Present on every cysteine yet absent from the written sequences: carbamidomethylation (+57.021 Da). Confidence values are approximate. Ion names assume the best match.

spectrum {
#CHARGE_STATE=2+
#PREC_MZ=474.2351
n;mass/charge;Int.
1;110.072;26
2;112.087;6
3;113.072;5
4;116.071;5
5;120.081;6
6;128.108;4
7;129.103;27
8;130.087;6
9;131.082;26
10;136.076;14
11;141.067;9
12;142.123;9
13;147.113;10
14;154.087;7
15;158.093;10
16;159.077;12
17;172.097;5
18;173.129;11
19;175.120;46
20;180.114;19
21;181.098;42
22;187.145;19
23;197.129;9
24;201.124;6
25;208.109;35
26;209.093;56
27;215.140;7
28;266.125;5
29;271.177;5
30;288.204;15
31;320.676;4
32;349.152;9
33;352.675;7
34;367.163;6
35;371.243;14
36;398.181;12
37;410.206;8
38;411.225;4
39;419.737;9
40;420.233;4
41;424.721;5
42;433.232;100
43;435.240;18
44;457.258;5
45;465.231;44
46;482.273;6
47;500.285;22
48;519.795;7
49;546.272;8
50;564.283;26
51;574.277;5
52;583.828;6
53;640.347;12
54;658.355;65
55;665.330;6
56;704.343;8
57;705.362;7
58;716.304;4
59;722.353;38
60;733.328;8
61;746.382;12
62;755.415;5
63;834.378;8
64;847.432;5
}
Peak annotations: 112.087 = imm R-NH3, 158.093 = y1-NH3, 175.120 = y1, 208.109 = b2-H2O, 209.093 = b2-NH3, 271.177 = y2-NH3, 288.204 = y2, 352.675 = y6-H2O^2+, 367.163 = b4-NH3, 371.243 = y3-CH4SO, 410.206 = y7^2+, 435.240 = y3, 465.231 = precursor-H2O^2+, 500.285 = y4-CH4SO, 546.272 = y4-H2O, 564.283 = y4, 658.355 = y6-CH4SO, 665.330 = y5, 704.343 = y6-H2O, 722.353 = y6
Suggested sequence: QPGTEM[Oxidation]LR - near certain, 99%
Error: +1.5 ppm
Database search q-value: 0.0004
Species: Homo sapiens
Residues the ladder does not order: none

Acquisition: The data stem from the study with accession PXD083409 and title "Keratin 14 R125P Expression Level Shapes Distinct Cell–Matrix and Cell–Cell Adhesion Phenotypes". The sample under study is from Homo sapiens. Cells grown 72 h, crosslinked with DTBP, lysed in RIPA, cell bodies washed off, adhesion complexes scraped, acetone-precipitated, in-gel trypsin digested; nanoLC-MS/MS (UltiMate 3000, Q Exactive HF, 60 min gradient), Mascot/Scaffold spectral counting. The sample: material: integrin adhesion complexes from keratinocytes; time: 72 h culture; extract: DTBP-crosslinked integrin adhesion complex isolation, in-gel trypsin digestion. The digesting enzyme was trypsin. What were the spectra measured on? Q Exactive HF.